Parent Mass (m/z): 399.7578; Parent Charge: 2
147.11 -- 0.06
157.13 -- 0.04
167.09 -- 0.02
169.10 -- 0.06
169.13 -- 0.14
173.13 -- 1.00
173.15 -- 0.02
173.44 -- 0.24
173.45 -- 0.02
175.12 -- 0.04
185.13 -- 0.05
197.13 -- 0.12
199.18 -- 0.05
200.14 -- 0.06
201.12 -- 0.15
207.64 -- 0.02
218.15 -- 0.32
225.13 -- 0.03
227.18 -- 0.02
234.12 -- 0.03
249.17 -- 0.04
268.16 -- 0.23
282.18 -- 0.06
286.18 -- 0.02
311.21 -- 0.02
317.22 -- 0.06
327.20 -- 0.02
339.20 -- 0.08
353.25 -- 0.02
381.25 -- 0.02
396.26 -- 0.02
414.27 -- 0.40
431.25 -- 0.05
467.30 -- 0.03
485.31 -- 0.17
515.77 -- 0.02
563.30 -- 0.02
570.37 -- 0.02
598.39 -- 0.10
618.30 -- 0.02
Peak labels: 147.11 is y1 | 157.13 is IA-CO internal | 169.10 is AP internal | 169.13 is PV-CO internal | 173.13 is a2 | 185.13 is IA internal | 197.13 is PV internal | 199.18 is LI-CO internal | 200.14 is y2-H2O | 201.12 is b2 | 207.64 is y4++ | 218.15 is y2 | 227.18 is LI internal | 268.16 is APV internal | 282.18 is IAP internal | 317.22 is y3 | 339.20 is APVA internal | 381.25 is IAPV internal | 396.26 is y4-H2O | 414.27 is y4 | 485.31 is y5 | 598.39 is y6
Peptide: SLIAPVAK, probability 99%
Elemental formula: C37H67N9O10
Matched intensity: 83%
Backbone bonds with an ion: 6 of 7
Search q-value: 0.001
From protein: Iron-dependent hydrogenase (CD630_08940, Q18A86)
Taxon: Clostridioides difficile
Neutral mass: 797.501 Da

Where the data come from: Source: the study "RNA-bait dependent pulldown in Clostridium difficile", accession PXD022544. The biological source of the sample is Clostridioides difficile 630. Experimental condition: strain: 630; material: cell lysate; extract: RNA-bait pull-down eluate (streptavidin beads). Protease for the digest: trypsin. MS2 spectra: HCD, acquired on Orbitrap Fusion.